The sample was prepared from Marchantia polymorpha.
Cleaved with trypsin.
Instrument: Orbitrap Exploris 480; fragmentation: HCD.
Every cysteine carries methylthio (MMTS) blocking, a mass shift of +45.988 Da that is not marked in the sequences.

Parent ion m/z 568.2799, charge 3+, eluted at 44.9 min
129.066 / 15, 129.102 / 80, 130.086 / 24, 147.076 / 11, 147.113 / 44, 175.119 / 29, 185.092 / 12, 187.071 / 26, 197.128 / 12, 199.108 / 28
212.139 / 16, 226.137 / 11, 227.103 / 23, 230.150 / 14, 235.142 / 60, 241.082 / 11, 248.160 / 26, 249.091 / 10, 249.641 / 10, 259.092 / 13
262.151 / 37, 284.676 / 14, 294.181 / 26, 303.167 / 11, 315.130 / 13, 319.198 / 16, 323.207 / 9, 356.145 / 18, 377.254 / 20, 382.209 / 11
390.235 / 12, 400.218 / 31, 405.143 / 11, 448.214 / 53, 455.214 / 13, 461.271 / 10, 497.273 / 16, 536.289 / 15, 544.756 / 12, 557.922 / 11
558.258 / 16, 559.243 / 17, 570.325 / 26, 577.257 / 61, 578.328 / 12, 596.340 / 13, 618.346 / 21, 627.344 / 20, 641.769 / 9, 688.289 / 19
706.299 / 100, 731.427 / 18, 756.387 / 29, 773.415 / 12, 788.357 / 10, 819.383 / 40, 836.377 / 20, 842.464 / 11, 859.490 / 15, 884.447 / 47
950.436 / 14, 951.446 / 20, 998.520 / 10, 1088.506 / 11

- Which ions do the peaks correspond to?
  - 175.119: y1 +R
- 262.151: y2 +S
- 448.214: y4 +GE
- 577.257: y5 +E
- 706.299: y6 +E
- 819.383: y7 +I
- 570.325: b5
- 627.344: b6 +G
- 756.387: b7 +E
- 884.447: b8 +Q
- 559.243: y5-H2O
- 688.289: y6-H2O
- 315.130: GEQ internal

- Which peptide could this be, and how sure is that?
  KVENVGEQIEEGESR
ID confidence: 99%
Apparently also in the isolation window: SSKPPVPEEVEHSEDSAAAATK/4 at m/z 567.28, with y1 147.113, y2 248.160, b3 303.167, y3 319.198, y4 390.235, b4 400.218, y5 461.271, b5 497.273, b6 596.340, y10 950.436